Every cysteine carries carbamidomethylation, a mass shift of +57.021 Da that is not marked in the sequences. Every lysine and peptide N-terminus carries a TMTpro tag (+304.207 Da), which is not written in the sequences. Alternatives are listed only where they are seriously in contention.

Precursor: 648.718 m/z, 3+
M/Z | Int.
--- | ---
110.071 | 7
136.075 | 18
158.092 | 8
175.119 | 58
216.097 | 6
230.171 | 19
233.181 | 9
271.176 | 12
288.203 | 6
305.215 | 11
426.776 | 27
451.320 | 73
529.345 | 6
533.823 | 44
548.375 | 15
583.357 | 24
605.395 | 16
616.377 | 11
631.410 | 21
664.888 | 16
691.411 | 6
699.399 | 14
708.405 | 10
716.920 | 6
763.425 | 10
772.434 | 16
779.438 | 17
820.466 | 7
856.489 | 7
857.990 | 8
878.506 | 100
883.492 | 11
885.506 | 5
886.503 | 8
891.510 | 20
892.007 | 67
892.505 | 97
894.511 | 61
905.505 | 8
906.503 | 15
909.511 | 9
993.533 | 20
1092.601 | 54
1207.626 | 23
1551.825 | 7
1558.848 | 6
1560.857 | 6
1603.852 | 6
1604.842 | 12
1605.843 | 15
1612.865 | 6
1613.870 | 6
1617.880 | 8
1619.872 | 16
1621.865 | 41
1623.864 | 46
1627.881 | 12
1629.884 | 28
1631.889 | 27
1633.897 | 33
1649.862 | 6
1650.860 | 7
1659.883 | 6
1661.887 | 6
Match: KDVDVYSQILR (confidence 99%)
Modifications: only the fixed ones | Elemental formula: C75[13C]14H148N18[15N]4O25 | Intensity explained: 39% | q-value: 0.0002 | Taxon: Homo sapiens | Order not fixed by the main ion series: none
Peak labels: 136.075 -> immonium Y | 158.092 -> y1-17 | 175.119 -> y1 | 271.176 -> y2-17 | 288.203 -> y2 | 305.215 -> tag ion | 426.776 -> b2(2+) | 529.345 -> y4 | 533.823 -> b4(2+) | 583.357 -> b5(2+) | 616.377 -> y5 | 664.888 -> b6(2+) | 699.399 -> b7-18(2+) | 708.405 -> b7(2+) | 763.425 -> b8-18(2+) | 772.434 -> b8(2+) | 779.438 -> y6 | 820.466 -> b9-17(2+) | 878.506 -> y7 | 993.533 -> y8 | 1092.601 -> y9 | 1207.626 -> y10

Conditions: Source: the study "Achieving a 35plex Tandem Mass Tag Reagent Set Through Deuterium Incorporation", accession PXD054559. Source organism: Homo sapiens. Proteins were subjected to digestion with trypsin. Acquired with HCD fragmentation.